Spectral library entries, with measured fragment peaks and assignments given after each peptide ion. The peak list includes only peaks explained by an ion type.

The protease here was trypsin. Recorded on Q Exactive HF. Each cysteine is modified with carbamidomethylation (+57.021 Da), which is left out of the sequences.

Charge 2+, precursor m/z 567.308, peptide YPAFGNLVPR
86.097: 1.000 [L/I immonium]
87.056: 0.062 [N immonium]
120.081: 0.344 [F immonium]
136.076: 0.461 [Y immonium]
141.102: 0.187 [int(PA-CO)]
169.097: 0.248 [int(PA)]
175.119: 0.117 [y1]
197.130: 0.021 [int(VP)]
200.139: 0.189 [int(NL-CO)]
228.133: 0.099 [int(NL)]
233.128: 0.169 [a2]
255.145: 0.058 [y2-NH3]
261.124: 0.130 [b2]
272.171: 0.203 [y2]
316.165: 0.049 [int(PAF)]
327.201: 0.027 [int(NLV)]
332.159: 0.084 [b3]
371.240: 0.058 [y3]
484.323: 0.056 [y4]
485.776: 0.215 [y9²⁺]
598.361: 0.059 [y5]
655.388: 0.296 [y6]
802.456: 0.356 [y7]
873.496: 0.355 [y8]
970.542: 0.065 [y9]
Probability correct: 99%

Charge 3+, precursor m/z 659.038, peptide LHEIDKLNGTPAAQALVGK
141.102: 0.109 [int(PA-CO)]
147.112: 0.216 [y1]
157.133: 0.053 [int(AL-CO)]
169.097: 0.177 [int(PA)]
185.128: 0.098 [int(AL)]
186.123: 0.133 [y2-H2O]
204.134: 0.423 [y2]
223.155: 0.209 [a2]
240.133: 0.122 [int(PAA)]
244.129: 0.129 [int(DK)]
251.149: 1.000 [b2]
267.109: 0.050 [int(HE)]
303.202: 0.212 [y3]
368.192: 0.167 [int(PAAQ)]
380.193: 0.292 [b3]
416.286: 0.130 [y4]
427.758: 0.306 [y9²⁺]
439.226: 0.173 [int(PAAQA)]
552.311: 0.245 [int(PAAQAL)]
608.301: 0.184 [b5]
621.340: 0.136 [y18³⁺]
686.421: 0.215 [y7]
736.383: 0.093 [b14-NH3²⁺]
757.459: 0.173 [y8]
854.507: 0.860 [y9]
862.976: 0.094 [y17²⁺]
955.543: 0.054 [y10]
1121.583: 0.057 [b10]
1126.606: 0.111 [y12]
Probability correct: 99%

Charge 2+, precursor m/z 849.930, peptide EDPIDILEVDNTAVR
175.118: 0.362 [y1]
552.235: 0.126 [b5-H2O]
560.312: 0.365 [y5]
675.343: 0.122 [y6]
683.324: 0.130 [b6]
774.403: 0.173 [y7]
903.451: 0.664 [y8]
1016.538: 1.000 [y9]
1129.606: 0.430 [y10]
1244.630: 0.475 [y11]
Probability correct: 99%

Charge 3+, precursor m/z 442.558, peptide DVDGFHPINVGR
110.072: 0.728 [H immonium]
120.081: 0.400 [F immonium]
175.119: 0.127 [y1]
183.149: 0.115 [int(PI-CO)]
187.108: 1.000 [a2]
211.144: 0.078 [int(PI)]
215.103: 0.075 [b2]
232.139: 0.021 [y2]
328.197: 0.022 [y6²⁺]
342.155: 0.055 [int(GFH)]
396.726: 0.127 [y7²⁺]
445.252: 0.062 [y4]
457.182: 0.099 [int(DGFH)]
498.771: 0.058 [y9²⁺]
556.280: 0.097 [y10²⁺]
558.332: 0.053 [y5]
638.358: 0.021 [y6-NH3]
655.387: 0.864 [y6]
792.439: 0.054 [y7]
Probability correct: 99%